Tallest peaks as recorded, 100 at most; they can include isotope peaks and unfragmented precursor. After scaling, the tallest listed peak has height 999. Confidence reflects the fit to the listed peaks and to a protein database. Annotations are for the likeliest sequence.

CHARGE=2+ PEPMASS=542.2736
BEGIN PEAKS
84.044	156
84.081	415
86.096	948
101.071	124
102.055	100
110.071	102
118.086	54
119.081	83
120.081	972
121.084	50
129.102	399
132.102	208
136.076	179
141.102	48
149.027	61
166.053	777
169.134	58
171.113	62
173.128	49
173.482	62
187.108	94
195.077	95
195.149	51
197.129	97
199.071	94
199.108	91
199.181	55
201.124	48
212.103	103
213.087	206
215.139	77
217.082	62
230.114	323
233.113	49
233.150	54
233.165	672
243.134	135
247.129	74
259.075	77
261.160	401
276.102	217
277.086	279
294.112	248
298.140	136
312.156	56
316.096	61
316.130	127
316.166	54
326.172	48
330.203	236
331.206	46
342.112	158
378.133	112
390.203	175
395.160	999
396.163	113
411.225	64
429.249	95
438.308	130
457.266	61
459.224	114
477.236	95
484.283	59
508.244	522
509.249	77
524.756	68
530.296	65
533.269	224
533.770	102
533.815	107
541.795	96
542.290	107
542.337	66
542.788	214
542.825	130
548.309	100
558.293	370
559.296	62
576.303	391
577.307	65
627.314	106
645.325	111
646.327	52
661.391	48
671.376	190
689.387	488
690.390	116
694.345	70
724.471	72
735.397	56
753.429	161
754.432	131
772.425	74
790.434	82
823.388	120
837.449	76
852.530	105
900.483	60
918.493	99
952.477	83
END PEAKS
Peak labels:
166.053 → y(1)
294.112 → y(2)
395.160 → y(3)
508.244 → y(4)
694.345 → y(6)
823.388 → y(7)
261.160 → b(2)
390.203 → b(3)
477.236 → b(4)
576.303 → b(5)
689.387 → b(6)
790.434 → b(7)
918.493 → b(8)
230.114 → y(2)-CH4SO
276.102 → y(2)-H2O
277.086 → y(2)-NH3
378.133 → y(3)-NH3
459.224 → b(4)-H2O
558.293 → b(5)-H2O
671.376 → b(6)-H2O
772.425 → b(7)-H2O
900.483 → b(8)-H2O
233.165 → a(2)
548.309 → a(5)
661.391 → a(6)
533.269 → precursor-H2O++
187.108 → internal-SV
197.129 → internal-IT-H2O
199.071 → internal-ES-H2O
215.139 → internal-IT
217.082 → internal-ES
243.134 → internal-LE
84.044 → imm E-H2O
86.096 → imm L/I
101.071 → imm Q
102.055 → imm E
120.081 → imm F
121.084 → imm F 13C
396.163 → y(3) 13C
509.249 → y(4) 13C
533.770 → precursor-H2O++ 13C
559.296 → b(5)-H2O 13C
577.307 → b(5) 13C
690.390 → b(6) 13C
Putative peptide: FLESVITQM(ox) (prob. 0.99)
Modifications: oxidation on M9
Formula: C48H78N10O16S
Calculated monoisotopic mass: 1082.5318 Da
Explained intensity: 65%
Bond coverage: 7 of 8
From protein: Exportin-5 (XPO5, Q9HAV4)
Observed mass: 1082.533 Da
Order not shown by the fragments: F1-L2

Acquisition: The sample material stems from Homo sapiens. Conditions of this sample: run type: fraction series; strain: SK-N-MC expressing HLA-A*02:01; material: cells; health: Ewing sarcoma; treatment: interferon gamma; dose: 100 IU/mL; time: 24 h; extract: HLA class I peptides (bb7.2 immunoprecipitation); fraction: 7. Undigested sample; no protease applied. Spectra were acquired by HCD fragmentation; the instrument was Orbitrap Fusion.